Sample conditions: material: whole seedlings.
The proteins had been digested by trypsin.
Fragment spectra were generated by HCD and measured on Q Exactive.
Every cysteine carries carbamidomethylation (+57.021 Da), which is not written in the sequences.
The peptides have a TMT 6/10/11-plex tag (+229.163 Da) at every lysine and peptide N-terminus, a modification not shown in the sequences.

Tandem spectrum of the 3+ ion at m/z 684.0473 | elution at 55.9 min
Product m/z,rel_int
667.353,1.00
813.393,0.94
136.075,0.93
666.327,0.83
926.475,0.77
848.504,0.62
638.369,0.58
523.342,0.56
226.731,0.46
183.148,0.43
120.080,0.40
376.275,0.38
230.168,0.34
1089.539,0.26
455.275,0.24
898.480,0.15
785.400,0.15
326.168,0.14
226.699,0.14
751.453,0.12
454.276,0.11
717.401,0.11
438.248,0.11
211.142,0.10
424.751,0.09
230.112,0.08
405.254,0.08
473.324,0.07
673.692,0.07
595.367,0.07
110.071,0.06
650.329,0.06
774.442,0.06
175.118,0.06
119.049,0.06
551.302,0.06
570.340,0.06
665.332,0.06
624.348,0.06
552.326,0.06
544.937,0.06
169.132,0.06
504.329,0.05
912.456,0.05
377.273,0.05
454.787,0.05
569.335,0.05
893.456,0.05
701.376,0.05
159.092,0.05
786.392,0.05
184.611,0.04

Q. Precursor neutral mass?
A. First m/z − 1.00728, then × 3: 2049.120 Da.

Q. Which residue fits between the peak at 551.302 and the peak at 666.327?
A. The spacing of 115.025 matches aspartate (D), whose residue mass is 115.027.

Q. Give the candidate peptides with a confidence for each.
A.
1. GTYDFLYLPIDFK (99%)

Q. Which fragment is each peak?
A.
ion	m/z
y1	376.275
y2	523.342
y3	638.369
y4	751.453
y5	848.504
y5²⁺	424.751
b3	551.302
b4	666.327
b5	813.393
b6	926.475
b7	1089.539
a5	785.400
a6	898.480
int LP-CO	183.148
int LP	211.142
int PID	326.168
Imm-F	120.080
Imm-Y	136.075
intact tag	230.168
y1 M+1	377.273
a5 M+1	786.392

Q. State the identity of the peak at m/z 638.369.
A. The ion y3 accounts for m/z 638.369: the last 3 residues (DFK), charge 1+.

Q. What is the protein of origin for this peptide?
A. Protein MEI2-like 1 (ML1, Q8W4I9), residues 770 to 782 (shared; other genes: 10).